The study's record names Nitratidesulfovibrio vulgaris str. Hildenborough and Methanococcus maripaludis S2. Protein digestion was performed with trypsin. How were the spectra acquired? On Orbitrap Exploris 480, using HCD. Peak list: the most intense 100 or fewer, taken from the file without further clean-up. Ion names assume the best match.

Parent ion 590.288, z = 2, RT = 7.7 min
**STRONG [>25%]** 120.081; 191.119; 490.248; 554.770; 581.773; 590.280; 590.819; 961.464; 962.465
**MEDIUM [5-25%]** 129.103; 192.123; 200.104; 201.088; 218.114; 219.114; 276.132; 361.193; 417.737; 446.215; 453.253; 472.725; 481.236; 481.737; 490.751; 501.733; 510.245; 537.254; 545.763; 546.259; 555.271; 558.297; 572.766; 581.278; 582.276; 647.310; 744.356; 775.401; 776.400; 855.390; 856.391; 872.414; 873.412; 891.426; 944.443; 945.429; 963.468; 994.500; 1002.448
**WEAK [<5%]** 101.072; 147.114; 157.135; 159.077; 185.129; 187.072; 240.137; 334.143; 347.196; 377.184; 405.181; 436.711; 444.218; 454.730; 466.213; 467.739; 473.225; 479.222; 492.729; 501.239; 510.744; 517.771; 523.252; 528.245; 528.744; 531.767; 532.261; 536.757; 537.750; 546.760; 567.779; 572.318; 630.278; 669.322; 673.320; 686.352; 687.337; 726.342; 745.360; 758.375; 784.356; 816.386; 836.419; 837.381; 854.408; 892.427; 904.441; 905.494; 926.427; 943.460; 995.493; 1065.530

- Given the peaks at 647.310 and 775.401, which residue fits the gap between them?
  The interval measures 128.091 and matches lysine (K), residue mass 128.095.

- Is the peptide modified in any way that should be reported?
  Nope.

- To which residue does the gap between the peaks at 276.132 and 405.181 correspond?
  Taking the difference yields 129.049, in agreement with glutamate (E), residue mass 129.043.

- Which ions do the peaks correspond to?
  218.114 y2 +QA | 647.310 y6 | 775.401 y7 +K | 904.441 y8 +E | 961.464 y9 +G | 481.236 y9^2 | 554.770 y10^2 +F | 219.114 b2 +AF | 276.132 b3 +G | 405.181 b4 +E | 891.426 b8 | 446.215 b8^2 | 545.763 b10^2 +AQ | 200.104 y2-18 | 201.088 y2-17 | 630.278 y6-17 | 943.460 y9-18 | 546.259 y10-17^2 | 944.443 b9-18 | 945.429 b9-17 | 472.725 b9-18^2 | 536.757 b10-18^2 | 537.254 b10-17^2 | 191.119 a2 | 377.184 a4 | 581.278 p-18^2 | 581.773 p-17^2 | 159.077 internal-GE-28 | 187.072 internal-GE | 334.143 internal-FGE | 101.072 Q immonium | 120.081 F immonium | 192.123 a2 M+1 | 473.225 b9-18^2 M+1 | 481.737 y9^2 M+1 | 546.760 y10-17^2 M+1 | 555.271 y10^2 M+1 | 582.276 p-17^2 M+1 | 776.400 y7 M+1 | 892.427 b8 M+1 | 962.465 y9 M+1 | 963.468 y9 M+2

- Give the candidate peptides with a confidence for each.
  {"AFGEKKDDAQA": "confident"}

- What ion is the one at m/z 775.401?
  m/z 775.401 = y7; the last 7 residues (KKDDAQA), charge 1+.

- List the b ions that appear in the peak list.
  b2, b3, b4, b8 and b10.

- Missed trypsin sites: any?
  The count is 2, after K5 and K6.